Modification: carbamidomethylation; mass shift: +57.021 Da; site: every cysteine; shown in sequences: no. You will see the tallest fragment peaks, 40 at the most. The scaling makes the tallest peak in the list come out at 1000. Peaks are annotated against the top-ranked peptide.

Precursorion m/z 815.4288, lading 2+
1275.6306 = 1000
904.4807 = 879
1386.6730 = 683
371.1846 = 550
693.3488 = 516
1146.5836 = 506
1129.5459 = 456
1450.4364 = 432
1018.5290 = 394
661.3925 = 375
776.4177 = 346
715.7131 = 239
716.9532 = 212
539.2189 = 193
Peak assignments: y6 (661.39), y7 (776.42), y9 (904.48), y10 (1018.53), y11 (1146.58), y12 (1275.63), y11-NH3 (1129.55), y13-NH3 (1386.67), y13-H2O++ (693.35)
Likeliest peptide: IIQEQNGADSNTLVK (strong)
Measured neutral mass: 1628.843 Da

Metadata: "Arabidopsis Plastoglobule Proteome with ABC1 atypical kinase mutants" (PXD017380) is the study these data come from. This one is from Arabidopsis thaliana. Experimental condition: strain: Col-0; time: 2.5 weeks growth; medium: soil, 16 hour photoperiod. Cleavage enzyme: trypsin. Which instrument? Q Exactive.